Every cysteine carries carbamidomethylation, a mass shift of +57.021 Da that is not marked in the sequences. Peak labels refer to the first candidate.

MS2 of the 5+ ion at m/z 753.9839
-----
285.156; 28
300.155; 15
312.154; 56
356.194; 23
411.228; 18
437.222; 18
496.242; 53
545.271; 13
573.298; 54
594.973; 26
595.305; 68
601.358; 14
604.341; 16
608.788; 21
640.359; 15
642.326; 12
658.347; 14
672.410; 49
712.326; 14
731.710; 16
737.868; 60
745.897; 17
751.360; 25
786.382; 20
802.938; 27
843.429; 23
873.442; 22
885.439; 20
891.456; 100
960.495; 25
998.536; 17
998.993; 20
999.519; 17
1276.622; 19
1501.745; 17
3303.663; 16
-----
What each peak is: y5 (573.30), y8 (873.44), y8++ (437.22), y11++ (608.79), y14++ (751.36), y16++ (843.43), y17+++ (594.97), y19++ (998.99), y21+++ (731.71), b3 (285.16), b4 (356.19), b8 (786.38), b9 (885.44), b10 (998.54), b12 (1276.62), LDA internal (300.16), PVD internal (312.15), PSPVD internal (496.24), PSPVDV internal (595.31)
Candidate: GVQAMLDAVIDYLPSPVDVPAIN[Deamidated]GILDDGKDTPAER
Confidence: moderate, 75%
Other candidates: none

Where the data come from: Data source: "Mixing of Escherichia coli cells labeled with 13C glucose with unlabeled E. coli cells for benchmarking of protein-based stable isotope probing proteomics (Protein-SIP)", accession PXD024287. The sample derives from Escherichia coli. Sample conditions: strain: K-12; material: cell pellet; medium: M9 minimal medium with glucose. Digested with trypsin. Acquired on Q Exactive Plus with HCD.